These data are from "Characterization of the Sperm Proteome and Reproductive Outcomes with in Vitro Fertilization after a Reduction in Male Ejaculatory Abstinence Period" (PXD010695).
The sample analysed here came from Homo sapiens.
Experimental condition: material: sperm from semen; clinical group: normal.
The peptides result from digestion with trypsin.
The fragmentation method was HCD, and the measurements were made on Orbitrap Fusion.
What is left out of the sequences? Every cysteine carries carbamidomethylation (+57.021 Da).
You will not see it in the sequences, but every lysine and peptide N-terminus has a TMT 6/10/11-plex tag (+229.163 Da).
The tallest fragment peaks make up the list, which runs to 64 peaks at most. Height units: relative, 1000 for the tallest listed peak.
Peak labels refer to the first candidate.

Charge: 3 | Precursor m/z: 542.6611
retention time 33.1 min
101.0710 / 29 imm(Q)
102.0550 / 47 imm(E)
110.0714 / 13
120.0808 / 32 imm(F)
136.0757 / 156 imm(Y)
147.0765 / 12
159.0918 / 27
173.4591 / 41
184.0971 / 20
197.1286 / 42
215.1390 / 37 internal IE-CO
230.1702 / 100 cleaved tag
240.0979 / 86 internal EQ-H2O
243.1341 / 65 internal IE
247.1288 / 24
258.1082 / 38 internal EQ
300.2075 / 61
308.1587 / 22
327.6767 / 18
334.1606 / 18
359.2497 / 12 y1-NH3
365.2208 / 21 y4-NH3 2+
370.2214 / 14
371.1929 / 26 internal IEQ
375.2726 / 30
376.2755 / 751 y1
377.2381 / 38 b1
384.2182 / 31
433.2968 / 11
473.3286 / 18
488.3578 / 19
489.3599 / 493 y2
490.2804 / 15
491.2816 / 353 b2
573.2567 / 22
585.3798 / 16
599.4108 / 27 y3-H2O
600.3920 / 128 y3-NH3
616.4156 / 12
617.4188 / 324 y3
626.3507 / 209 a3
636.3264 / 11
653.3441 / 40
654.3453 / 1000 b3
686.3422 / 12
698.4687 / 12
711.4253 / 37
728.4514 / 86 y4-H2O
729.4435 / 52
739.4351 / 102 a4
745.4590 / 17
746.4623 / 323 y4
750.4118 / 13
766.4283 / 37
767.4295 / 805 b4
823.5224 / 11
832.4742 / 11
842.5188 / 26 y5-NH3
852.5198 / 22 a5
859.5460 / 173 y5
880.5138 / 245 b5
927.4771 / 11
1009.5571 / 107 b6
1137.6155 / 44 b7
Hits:
1) FNYIIEQIK (confidence 0.70)
2) FNYLLEQLK (confidence 0.25)
Measured neutral mass: 1624.961 Da